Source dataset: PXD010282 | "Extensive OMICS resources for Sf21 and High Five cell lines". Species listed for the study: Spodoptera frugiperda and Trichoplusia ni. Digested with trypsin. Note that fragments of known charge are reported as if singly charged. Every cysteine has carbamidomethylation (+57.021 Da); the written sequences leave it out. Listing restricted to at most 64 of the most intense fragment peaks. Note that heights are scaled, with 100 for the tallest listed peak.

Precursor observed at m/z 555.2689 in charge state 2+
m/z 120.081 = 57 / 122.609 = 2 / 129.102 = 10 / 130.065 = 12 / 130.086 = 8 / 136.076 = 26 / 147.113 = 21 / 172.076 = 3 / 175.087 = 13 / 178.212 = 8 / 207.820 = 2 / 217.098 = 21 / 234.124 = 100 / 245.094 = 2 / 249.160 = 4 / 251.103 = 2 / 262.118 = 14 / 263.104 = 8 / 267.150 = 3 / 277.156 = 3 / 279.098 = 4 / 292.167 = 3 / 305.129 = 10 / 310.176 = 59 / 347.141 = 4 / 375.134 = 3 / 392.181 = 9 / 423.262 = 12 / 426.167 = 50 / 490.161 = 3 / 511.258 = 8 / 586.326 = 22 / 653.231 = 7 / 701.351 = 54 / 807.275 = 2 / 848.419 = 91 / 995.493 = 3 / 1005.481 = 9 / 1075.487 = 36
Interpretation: NFFDYIYK
Match confidence: high, 99%
Competing matches: nothing close
Monoisotopic mass: 1108.5229 Da
Error: +0.3 ppm
Precursor neutral mass: 1108.523 Da
Order not shown by the fragments: none
Peaks accounted for: y1 = 147.113 | y2 = 310.176 | y3 = 423.262 | y4 = 586.326 | y5 = 701.351 | y6 = 848.419 | y7 = 995.493 | b2 = 262.118 | y1-H2O = 129.102 | y1-NH3 = 130.086 | y2-H2O = 292.167 | b2-NH3 = 245.094 | a2 = 234.124 | YI-CO internal = 249.160 | DY-CO internal = 251.103 | FD internal = 263.104 | YI internal = 277.156 | DY internal = 279.098 | DYI internal = 392.181 | FDY internal = 426.167 | Imm-F = 120.081 | Imm-Y = 136.076